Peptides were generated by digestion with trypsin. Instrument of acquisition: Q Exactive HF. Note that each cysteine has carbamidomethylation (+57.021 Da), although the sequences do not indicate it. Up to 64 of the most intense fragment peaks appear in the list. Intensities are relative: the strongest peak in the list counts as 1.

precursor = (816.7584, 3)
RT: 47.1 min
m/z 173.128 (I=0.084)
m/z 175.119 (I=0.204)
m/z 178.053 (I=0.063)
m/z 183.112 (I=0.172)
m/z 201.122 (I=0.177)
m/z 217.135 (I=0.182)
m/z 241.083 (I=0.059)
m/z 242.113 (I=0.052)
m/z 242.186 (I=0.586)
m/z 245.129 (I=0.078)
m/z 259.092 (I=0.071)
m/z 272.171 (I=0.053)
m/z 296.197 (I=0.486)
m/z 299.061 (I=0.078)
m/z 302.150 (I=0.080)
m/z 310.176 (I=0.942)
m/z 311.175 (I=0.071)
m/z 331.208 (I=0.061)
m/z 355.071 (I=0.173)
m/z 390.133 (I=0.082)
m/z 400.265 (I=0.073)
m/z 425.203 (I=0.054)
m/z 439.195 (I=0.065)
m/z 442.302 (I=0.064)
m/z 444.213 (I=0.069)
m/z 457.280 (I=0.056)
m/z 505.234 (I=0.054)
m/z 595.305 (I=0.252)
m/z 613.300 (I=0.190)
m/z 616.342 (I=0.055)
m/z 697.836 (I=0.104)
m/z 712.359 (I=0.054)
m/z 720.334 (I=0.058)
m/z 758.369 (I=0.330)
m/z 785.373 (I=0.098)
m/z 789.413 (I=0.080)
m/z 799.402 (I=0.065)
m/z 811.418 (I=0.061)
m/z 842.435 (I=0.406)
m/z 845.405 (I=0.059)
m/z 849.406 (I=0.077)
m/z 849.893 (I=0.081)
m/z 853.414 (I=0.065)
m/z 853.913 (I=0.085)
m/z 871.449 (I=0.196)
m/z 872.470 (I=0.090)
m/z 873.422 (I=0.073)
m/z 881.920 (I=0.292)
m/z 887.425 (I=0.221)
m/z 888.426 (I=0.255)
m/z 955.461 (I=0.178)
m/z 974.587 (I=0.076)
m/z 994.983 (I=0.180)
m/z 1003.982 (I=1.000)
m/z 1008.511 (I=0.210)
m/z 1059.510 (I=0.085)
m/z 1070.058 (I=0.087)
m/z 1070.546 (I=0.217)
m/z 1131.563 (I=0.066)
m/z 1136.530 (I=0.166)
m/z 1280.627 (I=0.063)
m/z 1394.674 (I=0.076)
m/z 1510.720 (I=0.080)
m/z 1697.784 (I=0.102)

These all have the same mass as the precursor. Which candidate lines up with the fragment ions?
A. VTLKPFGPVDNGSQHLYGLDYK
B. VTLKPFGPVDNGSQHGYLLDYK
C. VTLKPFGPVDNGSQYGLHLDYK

A fits best. Matching the b and y ions to the spectrum gives 17 for A, 15 for B and 13 for C.

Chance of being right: 0.99
Identified fragments: 173.128 (a2), 183.112 (b2-H2O), 201.122 (b2), 217.135 (PF-CO internal), 242.186 (LK internal), 245.129 (PF internal), 296.197 (b3-H2O), 302.150 (PFG internal), 310.176 (y2), 425.203 (y3), 442.302 (b4), 595.305 (y5), 613.300 (PFGPVD internal), 697.836 (y12++), 712.359 (b14-NH3++), 758.369 (y6), 789.413 (b15++), 853.414 (y15++), 853.913 (y15++ iso1), 871.449 (y7), 873.422 (y16-NH3++), 881.920 (y16++), 955.461 (y17++), 994.983 (y18-H2O++), 1003.982 (y18++), 1008.511 (y8), 1059.510 (y19-NH3++), 1070.058 (b20++), 1280.627 (y11), 1394.674 (y12)